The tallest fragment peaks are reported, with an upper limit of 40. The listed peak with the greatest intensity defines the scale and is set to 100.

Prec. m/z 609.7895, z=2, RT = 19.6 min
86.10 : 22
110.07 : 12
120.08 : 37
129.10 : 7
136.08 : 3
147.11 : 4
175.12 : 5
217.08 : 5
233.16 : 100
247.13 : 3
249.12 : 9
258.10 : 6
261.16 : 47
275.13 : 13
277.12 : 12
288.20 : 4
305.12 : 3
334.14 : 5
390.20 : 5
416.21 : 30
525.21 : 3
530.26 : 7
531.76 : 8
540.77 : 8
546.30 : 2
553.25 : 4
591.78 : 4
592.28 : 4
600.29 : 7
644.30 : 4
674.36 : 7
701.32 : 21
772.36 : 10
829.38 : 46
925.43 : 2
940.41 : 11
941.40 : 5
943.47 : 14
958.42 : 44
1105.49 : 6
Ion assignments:
ion	m/z
y1 +K	147.11
y4 +PGD	416.21
y6 +NN	644.30
y7 +G	701.32
y8 +A	772.36
y9 +G	829.38
y10 +E	958.42
y11 +F	1105.49
y11 2+	553.25
b2 +LF	261.16
b3 +E	390.20
y1-H2O	129.10
y10-NH3	941.40
b10-NH3	940.41
a2	233.16
int(FE-CO)	249.12
int(FE)	277.12
int(FEG)	334.14
imm. L/I	86.10
imm. F	120.08
Top candidate: LFEGAGNNPGDK, probability 99%
Theoretical neutral mass: 1217.5677 Da
Mass error: -2.6 ppm
Share of listed intensity explained: 78%
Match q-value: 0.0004
From protein: Uncharacterized protein (PSYICH_LOCUS2717, A0A9P0CF01)
Location: 140-151
Organism: Psylliodes chrysocephalus
Neutral mass: 1217.564 Da

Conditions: The specimen is from Psylliodes chrysocephalus. Sample conditions: material: whole body, adult females (pool of 4). Cleaved with trypsin. Instrument: Q Exactive, HCD.